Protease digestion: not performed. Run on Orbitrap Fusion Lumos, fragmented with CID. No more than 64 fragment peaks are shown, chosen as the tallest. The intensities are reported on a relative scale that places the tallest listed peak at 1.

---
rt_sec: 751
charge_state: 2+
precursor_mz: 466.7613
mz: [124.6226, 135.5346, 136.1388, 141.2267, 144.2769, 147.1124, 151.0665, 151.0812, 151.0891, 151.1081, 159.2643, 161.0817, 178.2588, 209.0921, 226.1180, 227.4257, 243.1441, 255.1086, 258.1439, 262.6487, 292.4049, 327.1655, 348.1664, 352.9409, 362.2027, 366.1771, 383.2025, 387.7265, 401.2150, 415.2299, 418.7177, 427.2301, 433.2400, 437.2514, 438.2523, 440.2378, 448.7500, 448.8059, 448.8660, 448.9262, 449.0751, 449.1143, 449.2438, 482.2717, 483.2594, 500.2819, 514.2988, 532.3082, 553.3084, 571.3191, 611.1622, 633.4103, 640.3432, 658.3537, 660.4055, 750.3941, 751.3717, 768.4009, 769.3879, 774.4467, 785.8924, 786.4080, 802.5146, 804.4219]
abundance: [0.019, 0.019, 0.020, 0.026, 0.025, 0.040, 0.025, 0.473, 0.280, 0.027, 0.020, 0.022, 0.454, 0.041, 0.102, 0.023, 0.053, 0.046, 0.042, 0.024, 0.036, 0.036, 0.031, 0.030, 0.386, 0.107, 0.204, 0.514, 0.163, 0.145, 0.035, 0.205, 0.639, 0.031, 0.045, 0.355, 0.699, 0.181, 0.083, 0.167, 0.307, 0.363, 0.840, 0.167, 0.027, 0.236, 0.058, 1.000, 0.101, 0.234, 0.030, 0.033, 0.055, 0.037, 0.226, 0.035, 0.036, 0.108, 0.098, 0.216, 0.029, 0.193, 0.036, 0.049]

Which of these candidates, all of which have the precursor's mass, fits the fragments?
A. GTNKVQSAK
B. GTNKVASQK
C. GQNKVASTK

B, namely GTNKVASQK.

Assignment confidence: 99%
Labelled peaks: 147.11 [y1], 243.14 [int NK], 255.11 [b3-H2O], 258.14 [y2-NH3], 362.20 [y3], 383.20 [b4-H2O], 387.73 [y7^2], 401.22 [b4], 415.23 [y4-H2O], 433.24 [y4], 438.25 [y8^2], 482.27 [b5-H2O], 483.26 [b5-NH3], 500.28 [b5], 514.30 [y5-H2O], 532.31 [y5], 553.31 [b6-H2O], 571.32 [b6], 640.34 [b7-H2O], 658.35 [b7], 660.41 [y6], 768.40 [b8-H2O], 769.39 [b8-NH3], 774.45 [y7], 786.41 [b8]